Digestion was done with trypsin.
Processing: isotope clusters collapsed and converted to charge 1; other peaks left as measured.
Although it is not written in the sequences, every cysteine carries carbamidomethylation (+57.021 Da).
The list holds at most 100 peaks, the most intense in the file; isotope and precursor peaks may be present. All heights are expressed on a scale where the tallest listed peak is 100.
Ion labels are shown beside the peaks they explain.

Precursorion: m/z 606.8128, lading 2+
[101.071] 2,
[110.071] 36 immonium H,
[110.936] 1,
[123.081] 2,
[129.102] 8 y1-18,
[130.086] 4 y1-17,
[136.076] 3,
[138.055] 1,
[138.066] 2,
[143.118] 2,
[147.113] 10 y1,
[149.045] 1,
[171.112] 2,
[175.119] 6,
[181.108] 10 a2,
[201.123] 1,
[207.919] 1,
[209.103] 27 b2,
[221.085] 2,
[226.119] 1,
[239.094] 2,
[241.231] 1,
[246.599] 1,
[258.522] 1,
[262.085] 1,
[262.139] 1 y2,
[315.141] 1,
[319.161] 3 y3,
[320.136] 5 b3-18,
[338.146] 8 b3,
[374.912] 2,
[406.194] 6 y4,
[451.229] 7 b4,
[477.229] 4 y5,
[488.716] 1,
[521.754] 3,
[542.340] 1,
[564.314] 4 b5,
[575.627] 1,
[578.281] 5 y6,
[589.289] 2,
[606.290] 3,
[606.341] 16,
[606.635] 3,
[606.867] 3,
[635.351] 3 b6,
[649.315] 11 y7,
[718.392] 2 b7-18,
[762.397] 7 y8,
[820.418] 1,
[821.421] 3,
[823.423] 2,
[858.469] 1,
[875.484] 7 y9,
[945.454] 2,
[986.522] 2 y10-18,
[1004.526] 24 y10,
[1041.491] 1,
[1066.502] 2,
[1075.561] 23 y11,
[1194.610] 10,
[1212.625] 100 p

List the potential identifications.
HAELIATASGDK [almost certain, 99%]

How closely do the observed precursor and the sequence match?
The calculated m/z comes out at 606.8146, for an error of -2.9 ppm.

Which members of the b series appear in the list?
b2, b3, b4, b5 and b6.

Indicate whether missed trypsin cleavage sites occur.
No, none.